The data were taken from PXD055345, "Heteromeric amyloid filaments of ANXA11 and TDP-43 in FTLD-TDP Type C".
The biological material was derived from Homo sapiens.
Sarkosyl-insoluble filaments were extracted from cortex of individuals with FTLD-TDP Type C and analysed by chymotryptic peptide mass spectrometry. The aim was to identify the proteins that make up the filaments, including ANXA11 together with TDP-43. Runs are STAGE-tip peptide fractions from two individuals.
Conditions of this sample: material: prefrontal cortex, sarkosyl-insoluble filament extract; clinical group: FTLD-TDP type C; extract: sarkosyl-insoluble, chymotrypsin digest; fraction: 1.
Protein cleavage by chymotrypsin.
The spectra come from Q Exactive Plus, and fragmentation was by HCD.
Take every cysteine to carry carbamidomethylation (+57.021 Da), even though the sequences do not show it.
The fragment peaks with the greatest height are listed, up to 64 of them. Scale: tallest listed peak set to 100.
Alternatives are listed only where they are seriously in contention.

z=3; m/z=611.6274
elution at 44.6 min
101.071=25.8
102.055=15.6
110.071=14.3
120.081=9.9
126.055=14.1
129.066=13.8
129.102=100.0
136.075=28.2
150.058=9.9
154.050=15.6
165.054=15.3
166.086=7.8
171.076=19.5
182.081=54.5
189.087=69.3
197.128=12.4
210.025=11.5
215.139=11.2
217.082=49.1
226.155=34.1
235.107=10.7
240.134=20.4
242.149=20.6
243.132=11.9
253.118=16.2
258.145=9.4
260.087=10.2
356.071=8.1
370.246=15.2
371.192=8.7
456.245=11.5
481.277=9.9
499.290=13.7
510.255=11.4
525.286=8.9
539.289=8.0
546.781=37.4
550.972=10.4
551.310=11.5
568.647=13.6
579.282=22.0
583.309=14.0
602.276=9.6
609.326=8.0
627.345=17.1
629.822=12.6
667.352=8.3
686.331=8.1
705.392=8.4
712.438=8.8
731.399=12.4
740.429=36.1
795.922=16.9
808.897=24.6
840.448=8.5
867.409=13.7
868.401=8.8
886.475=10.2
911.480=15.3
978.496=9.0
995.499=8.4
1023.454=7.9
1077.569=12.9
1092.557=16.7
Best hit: SEGDSVGESVHGKPSVVY
Estimated probability: 0.60
Competing matches: another sequence or form, 0.40
Ions assigned:
  102.06 imm. E
  110.07 imm. H
  136.08 imm. Y
  182.08 y1
  189.09 a2
  217.08 b2
  260.09 int GDS
  629.82 y12²⁺
  731.40 y7-H2O
  808.90 y16²⁺
  886.48 y8